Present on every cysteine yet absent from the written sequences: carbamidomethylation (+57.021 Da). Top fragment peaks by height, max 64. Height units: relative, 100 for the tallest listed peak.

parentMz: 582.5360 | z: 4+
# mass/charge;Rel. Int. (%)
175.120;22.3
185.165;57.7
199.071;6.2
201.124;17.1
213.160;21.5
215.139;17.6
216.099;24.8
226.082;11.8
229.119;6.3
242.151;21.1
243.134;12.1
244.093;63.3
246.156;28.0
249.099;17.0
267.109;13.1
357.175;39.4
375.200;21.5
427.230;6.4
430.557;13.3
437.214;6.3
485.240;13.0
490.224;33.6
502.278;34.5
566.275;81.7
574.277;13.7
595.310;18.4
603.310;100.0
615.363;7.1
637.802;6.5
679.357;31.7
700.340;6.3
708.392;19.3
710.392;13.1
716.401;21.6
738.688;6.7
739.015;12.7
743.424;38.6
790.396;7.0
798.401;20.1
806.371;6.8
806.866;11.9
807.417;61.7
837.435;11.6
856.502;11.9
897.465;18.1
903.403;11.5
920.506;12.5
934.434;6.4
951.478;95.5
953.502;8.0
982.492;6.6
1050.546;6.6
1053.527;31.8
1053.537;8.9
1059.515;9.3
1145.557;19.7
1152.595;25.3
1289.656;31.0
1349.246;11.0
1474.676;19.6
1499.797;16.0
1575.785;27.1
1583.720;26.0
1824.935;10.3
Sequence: IDNCHSTPLHVAEHILDEAR
Probability correct: 99%
Monoisotopic mass: 2326.1124 Da
Mass error: +1.1 ppm
Share of listed intensity explained: 31%
Bonds covered: 15 of 19
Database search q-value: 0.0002
Protein's organism: Sordaria macrospora
Precursor neutral mass: 2326.115 Da
Peaks accounted for:
m/z 175.120: y1
m/z 246.156: y2
m/z 375.200: y3
m/z 490.224: y4
m/z 603.310: y5
m/z 716.401: y6
m/z 427.230: y7^2
m/z 982.492: y8
m/z 1053.537: y9
m/z 1152.595: y10
m/z 1289.656: y11
m/z 430.557: y11^3
m/z 1499.797: y13
m/z 1824.935: y16
m/z 700.340: y18^3
m/z 738.688: y19^3
m/z 229.119: b2
m/z 637.802: b11^2
m/z 1474.676: b13
m/z 806.371: b14^2
m/z 201.124: a2
m/z 437.214: int HVAE
m/z 806.866: b14^2 13C

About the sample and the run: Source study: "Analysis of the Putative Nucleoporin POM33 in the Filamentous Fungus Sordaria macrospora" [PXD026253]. Sample source (organism): Sordaria macrospora. The peptides result from digestion with trypsin. The measurements were made on Q Exactive HF. Processing: isotope clusters collapsed and converted to charge 1; other peaks left as measured.